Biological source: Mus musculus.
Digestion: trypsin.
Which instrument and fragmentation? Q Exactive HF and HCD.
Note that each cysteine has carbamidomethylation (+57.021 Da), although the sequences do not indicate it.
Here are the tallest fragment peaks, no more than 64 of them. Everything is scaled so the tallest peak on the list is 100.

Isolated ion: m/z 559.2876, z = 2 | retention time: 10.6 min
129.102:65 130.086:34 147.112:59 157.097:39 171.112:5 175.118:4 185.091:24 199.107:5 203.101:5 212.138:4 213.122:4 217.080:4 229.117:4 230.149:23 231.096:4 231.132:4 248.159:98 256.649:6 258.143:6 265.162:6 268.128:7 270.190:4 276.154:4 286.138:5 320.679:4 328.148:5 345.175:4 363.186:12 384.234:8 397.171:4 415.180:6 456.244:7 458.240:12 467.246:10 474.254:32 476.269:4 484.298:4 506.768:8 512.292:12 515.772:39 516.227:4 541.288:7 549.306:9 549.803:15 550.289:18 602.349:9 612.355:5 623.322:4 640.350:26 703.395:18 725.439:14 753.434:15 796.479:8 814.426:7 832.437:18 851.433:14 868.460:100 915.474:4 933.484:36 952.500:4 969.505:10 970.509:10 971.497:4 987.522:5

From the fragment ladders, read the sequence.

With m/z 559.2876 and charge 2+, the precursor has a neutral mass of 1116.561 Da.

Start at 19.018 (water plus a proton) and follow the y series from the C-terminus:
y1 147.112: +128.094 = K
y2 276.154: +129.042 = E
y4 474.254: +198.100 = a gap (could be P + T, in either order)
y5 602.349: +128.095 = K
y6 703.395: +101.046 = T
y7 832.437: +129.042 = E
y8 933.484: +101.047 = T
Remaining mass between the last y ion and MH+: 184.08 = a gap (could be P + S, in either order)

b series, N-terminal residue first, counted from a proton (1.007):
b2 185.091: +184.084 = a gap (could be P + S, in either order)
b3 286.138: +101.047 = T
b4 415.180: +129.042 = E
b5 516.227: +101.047 = T

The steps fix [gap 184.084]TETK[gap 198.100]EK, where a mass stands for residues that they leave open.

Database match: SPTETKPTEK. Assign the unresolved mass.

184.084: SP, 184.085 by calculation
198.100: PT, 198.100 by calculation
The peptide's calculated mass is 1116.566 Da.

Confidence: almost certain
Matched peaks: y1-H2O 129.102 | y1-NH3 130.086 | y1 147.112 | a2 157.097 | int. PT-CO 171.112 | b2 185.091 | int. PT 199.107 | int. TE-CO 203.101 | int. TK-H2O 212.138 | int. TK 230.149 | int. TE 231.096 | a3 258.143 | b3-H2O 268.128 | y2 276.154 | b3 286.138 | int. PTE 328.148 | b4-H2O 397.171 | b4 415.180 | y4-H2O 456.244 | y8-H2O++ 458.240 | y8++ 467.246 | y4 474.254 | y9-H2O++ 506.768 | y9++ 515.772 | b5 516.227 | y5 602.349 | y6 703.395 | y7-H2O 814.426 | y7 832.437 | y8-H2O 915.474 | y8 933.484